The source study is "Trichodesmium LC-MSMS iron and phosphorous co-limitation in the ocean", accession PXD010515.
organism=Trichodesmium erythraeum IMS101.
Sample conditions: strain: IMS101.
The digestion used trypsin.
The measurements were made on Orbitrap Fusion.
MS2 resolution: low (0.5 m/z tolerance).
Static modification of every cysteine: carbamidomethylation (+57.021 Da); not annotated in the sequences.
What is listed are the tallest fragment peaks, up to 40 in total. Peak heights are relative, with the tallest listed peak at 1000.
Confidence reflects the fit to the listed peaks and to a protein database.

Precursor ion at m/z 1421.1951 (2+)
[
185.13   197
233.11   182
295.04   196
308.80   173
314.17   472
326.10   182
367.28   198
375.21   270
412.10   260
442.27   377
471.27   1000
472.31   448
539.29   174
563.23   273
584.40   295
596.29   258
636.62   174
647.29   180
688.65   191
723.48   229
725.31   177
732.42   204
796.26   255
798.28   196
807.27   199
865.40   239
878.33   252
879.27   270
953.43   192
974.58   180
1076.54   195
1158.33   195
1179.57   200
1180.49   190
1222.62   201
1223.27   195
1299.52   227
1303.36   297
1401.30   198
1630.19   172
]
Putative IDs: {"VITLCPTFGEDTGVTAQVSAYCPVQK": "weak"}
Measured neutral mass: 2840.376 Da
Ions assigned: {"185.13": "a2", "314.17": "b3", "471.27": "y4", "865.40": "y7", "1179.57": "y10"}